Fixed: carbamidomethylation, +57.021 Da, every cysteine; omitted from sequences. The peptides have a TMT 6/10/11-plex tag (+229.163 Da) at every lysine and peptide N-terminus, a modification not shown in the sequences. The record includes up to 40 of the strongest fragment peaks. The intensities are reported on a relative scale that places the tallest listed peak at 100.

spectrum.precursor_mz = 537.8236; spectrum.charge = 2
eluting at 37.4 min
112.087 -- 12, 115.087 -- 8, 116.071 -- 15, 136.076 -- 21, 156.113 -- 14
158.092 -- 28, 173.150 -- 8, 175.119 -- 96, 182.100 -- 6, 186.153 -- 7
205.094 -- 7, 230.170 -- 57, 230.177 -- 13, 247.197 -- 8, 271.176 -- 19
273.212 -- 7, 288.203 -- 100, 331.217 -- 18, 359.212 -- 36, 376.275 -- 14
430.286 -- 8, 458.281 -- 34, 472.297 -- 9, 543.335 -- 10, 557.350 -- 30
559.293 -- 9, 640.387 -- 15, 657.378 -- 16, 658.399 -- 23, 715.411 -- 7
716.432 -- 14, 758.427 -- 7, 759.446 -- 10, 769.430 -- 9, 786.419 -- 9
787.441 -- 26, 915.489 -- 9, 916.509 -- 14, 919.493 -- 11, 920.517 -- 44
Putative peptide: EVVTEIR - very high
Modifications: only the fixed ones; Elemental formula: C44[13C]4H84N11[15N]O15; Monoisotopic mass: 1073.6284 Da; Intensity explained: 66%; Bond coverage: 6 of 6; Source protein: RNA-binding protein NOB1 (NOB1, Q9ULX3); Residues: 32-38; Stretches of unproven order: none
Peak assignments:
288.203: y2
175.119: y1
230.170: cleaved tag
359.212: b1
458.281: b2
557.350: b3
158.092: y1-NH3
787.441: b5
658.399: b4
271.176: y2-NH3
331.217: a1
640.387: b4-H2O
716.432: y6
112.087: imm R-NH3
759.446: a5
769.430: b5-H2O
430.286: a2

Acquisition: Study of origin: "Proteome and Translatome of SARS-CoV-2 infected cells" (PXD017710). The specimen is from Homo sapiens. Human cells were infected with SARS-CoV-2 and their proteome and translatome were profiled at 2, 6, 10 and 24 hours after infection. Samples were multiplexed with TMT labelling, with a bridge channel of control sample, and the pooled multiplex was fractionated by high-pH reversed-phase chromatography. Experimental condition: run type: fraction series; material: cells; fraction: 1. The protein sample was treated with trypsin for digestion. The instrument was Q Exactive HF, and the fragmentation method was HCD.